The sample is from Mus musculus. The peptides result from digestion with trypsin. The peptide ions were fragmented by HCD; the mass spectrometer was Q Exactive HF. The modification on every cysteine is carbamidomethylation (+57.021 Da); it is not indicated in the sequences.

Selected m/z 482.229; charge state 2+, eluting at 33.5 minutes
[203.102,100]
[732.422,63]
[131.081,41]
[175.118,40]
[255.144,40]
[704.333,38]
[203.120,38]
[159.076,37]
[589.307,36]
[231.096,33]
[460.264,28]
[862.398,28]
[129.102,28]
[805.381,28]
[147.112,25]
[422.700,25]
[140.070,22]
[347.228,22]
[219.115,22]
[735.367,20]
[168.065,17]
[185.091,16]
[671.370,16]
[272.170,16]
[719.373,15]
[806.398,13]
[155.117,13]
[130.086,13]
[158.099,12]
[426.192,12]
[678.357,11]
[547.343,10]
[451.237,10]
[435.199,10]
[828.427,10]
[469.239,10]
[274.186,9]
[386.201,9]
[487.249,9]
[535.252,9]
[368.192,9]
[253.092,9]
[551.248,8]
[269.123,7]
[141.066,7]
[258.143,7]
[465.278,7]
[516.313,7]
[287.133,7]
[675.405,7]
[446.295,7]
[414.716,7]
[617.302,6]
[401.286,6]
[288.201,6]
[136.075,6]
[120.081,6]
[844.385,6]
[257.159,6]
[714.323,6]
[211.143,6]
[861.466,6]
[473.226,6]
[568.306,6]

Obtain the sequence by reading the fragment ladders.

Precursor: m/z 482.229; charge: 2+; neutral mass: 962.443 Da.

y ladder, read from the C-terminal end, beginning with water plus a proton (19.018):
y1 175.118: +156.100 = R
y2 274.186: +99.068 = V
y3 460.264: +186.078 = W
y4 589.307: +129.043 = E
y5 704.333: +115.026 = D
y6 805.381: +101.048 = T
y7 862.398: +57.017 = G
From the end of the y ladder to the whole peptide (MH+): 101.05 = T

The match is the peptide TGTDEWVR. Its calculated mass is 962.446 Da.

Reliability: 99%
Ions assigned:
* 131.081 = a2+
* 175.118 = y1+
* 704.333 = y5+
* 159.076 = b2+
* 589.307 = y4+
* 460.264 = y3+
* 862.398 = y7+
* 805.381 = y6+
* 422.700 = y7-H2O++
* 274.186 = y2+
* 141.066 = b2-H2O+
* 844.385 = y7-H2O+
* 257.159 = y2-NH3+
* 473.226 = precursor-H2O++
Apparently also in the isolation window: TEGGATVTVK (2+, m/z 481.76): y1+ 147.112, b2+ 231.096, y3+ 347.228, y4+ 446.295, y5+ 547.343, y7+ 675.405, y8+ 732.422, y9+ 861.466